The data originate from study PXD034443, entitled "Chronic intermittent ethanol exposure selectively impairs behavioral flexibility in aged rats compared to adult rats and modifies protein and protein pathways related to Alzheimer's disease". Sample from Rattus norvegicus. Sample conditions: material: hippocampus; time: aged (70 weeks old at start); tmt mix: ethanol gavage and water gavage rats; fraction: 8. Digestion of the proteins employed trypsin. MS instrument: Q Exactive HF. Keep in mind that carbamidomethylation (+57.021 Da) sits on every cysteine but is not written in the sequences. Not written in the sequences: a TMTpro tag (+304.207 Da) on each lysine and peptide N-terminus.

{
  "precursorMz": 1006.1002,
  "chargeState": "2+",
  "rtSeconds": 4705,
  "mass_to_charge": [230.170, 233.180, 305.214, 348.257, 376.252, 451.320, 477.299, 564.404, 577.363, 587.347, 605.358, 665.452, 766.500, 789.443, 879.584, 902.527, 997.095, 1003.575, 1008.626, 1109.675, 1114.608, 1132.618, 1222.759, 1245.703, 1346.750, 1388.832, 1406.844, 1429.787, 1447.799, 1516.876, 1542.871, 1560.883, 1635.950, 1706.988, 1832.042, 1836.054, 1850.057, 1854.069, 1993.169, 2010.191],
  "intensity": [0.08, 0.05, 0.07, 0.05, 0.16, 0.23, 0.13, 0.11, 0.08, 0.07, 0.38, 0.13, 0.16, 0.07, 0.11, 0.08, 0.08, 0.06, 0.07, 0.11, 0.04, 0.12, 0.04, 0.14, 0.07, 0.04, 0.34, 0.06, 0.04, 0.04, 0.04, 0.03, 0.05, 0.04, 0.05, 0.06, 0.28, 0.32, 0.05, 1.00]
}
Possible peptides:
- ATQPSLTELTTLK, very strong
Formula: C77[13C]14H157N17[15N]4O28
Theoretical neutral mass: 2010.1858 Da
Matched intensity: 62%
Cleavages seen: 11 of 12
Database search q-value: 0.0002
Stretches of unproven order: P4-S5
Fragment ions:
305.214  cleaved tag
348.257  a1+
376.252  b1+
451.320  y1+
477.299  b2+
564.404  y2+
577.363  a3+
587.347  b3-H2O+
605.358  b3+
665.452  y3+
766.500  y4+
789.443  b5+
879.584  y5+
902.527  b6+
997.095  p-H2O++
1003.575  b7+
1008.626  y6+
1109.675  y7+
1114.608  b8-H2O+
1132.618  b8+
1222.759  y8+
1245.703  b9+
1346.750  b10+
1388.832  y10-H2O+
1406.844  y10+
1429.787  b11-H2O+
1447.799  b11+
1542.871  b12-H2O+
1560.883  b12+
1635.950  y12+